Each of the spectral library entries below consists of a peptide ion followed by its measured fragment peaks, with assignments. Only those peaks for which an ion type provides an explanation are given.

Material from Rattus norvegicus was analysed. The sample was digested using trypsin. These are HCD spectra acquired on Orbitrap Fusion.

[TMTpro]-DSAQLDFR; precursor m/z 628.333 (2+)
120.081 9 F immonium
157.108 2 y1-H2O
158.092 7 y1-NH3
175.119 17 y1
305.161 11 y2-NH3
305.214 7 whole tag
322.187 100 y2
420.188 2 y3-NH3
420.241 8 b1
437.214 2 y3
507.273 4 b2
578.311 6 b3
706.369 8 b4
836.426 16 y7
934.480 8 b6
Match confidence: very strong, 99%

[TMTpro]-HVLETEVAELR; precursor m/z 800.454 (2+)
158.092 17 y1-NH3
175.119 57 y1
271.176 16 y2-NH3
288.203 96 y2
305.214 23 whole tag
414.278 53 a1
433.756 18 b5-H2O++
442.273 100 b1
442.762 8 b5++
488.283 8 y4
498.278 12 b6-H2O++
507.283 19 b6++
513.347 14 a2
541.342 47 b2
587.351 40 y5
654.426 22 b3
783.469 15 b4
817.441 40 y7
946.484 11 y8
1013.558 11 b6
1059.568 32 y9
1158.638 30 y10
Match confidence: very strong, 99%

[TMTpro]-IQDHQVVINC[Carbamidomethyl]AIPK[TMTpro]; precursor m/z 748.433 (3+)
228.134 4 internal QV
266.125 4 internal HQ
274.690 3 y2++
275.081 6 internal NC[Carbamidomethyl]
305.214 11 whole tag
346.118 6 internal NC[Carbamidomethyl]A
390.303 5 a1
399.724 23 b4++
418.298 13 b1
451.320 24 y1
454.749 9 b5-H2O++
463.754 94 b5++
504.283 4 b6-H2O++
513.288 46 b6++
546.357 7 b2
548.372 100 y2
562.822 19 b7++
619.364 3 b8++
661.384 30 b3
661.455 5 y3
676.386 3 b9++
676.887 3 b9++ 13C
770.448 3 a4
798.443 17 b4
926.502 5 b5
1025.570 3 b6
Match confidence: very strong, 99%

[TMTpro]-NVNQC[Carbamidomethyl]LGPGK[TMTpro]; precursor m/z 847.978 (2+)
305.214 38 whole tag
419.257 94 b1
451.320 47 y1
490.331 24 a2
518.326 37 b2
605.394 89 y3
632.368 44 b3
662.415 100 y4
760.426 46 b4
775.498 34 y5
892.462 21 a5
920.457 57 b5
935.529 25 y6
1033.541 22 b6
1090.562 36 b7
Match confidence: very strong, 99%

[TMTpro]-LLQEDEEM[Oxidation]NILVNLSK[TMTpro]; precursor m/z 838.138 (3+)
245.077 13 internal ED
305.214 36 whole tag
390.303 19 a1
418.298 84 b1
451.320 81 y1
531.382 72 b2
538.352 100 y2
651.436 32 y3
659.441 57 b3
765.479 46 y4
788.484 35 b4
864.548 31 y5
903.510 67 b5
977.631 27 y6
1032.552 34 b6
1161.593 26 b7
Match confidence: strong, 90%